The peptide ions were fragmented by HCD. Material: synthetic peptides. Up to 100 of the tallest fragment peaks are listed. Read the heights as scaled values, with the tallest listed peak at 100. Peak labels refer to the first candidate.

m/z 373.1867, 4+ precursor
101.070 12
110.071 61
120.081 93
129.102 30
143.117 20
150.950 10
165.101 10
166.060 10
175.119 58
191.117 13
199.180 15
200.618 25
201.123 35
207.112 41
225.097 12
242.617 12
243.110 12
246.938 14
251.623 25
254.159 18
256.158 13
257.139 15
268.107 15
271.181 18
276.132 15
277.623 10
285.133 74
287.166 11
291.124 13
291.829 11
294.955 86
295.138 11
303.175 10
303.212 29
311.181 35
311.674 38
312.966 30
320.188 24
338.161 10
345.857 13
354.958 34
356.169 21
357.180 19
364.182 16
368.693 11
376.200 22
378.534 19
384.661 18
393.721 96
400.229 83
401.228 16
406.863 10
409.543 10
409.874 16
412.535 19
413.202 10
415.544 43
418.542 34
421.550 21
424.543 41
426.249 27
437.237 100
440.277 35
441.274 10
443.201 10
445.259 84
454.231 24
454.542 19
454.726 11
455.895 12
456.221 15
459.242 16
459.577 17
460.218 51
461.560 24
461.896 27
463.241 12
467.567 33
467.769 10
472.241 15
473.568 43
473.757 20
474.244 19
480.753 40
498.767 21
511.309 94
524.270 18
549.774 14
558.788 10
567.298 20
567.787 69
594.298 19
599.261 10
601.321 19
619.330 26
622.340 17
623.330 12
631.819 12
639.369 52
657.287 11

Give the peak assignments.
| m/z | ion |
|---|---|
| 175.119 | y1 +R |
| 303.212 | y2 +K |
| 440.277 | y3 +H |
| 511.309 | y4 +A |
| 256.158 | y4++ |
| 639.369 | y5 +Q |
| 320.188 | y5++ |
| 393.721 | y6++ +F |
| 437.237 | y7++ +S |
| 291.829 | y7+++ |
| 480.753 | y8++ +S |
| 524.270 | y9++ +S |
| 567.787 | y10++ +S |
| 424.543 | y11+++ +H |
| 473.568 | y12+++ +F |
| 356.169 | b3 +AFH |
| 443.201 | b4 +S |
| 622.340 | y5-NH3 |
| 311.674 | y5-NH3++ |
| 472.241 | y8-NH3++ |
| 338.161 | b3-H2O |
| 599.261 | b6-H2O |
| 191.117 | a2 |
| 101.070 | immonium Q |
| 110.071 | immonium H |
| 120.081 | immonium F |

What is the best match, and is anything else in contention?
AFHSSSSFQAHKR, almost certain, 99%

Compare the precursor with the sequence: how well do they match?
m/z calculated: 373.1878. Resulting error: -3.0 ppm.

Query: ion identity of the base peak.
Assignment for m/z 437.237: y7++, i.e. the last 7 residues (SFQAHKR), charge 2+.

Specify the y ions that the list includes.
y1, y2, y3, y4, y5, y6, y7, y8, y9, y10, y11 and y12.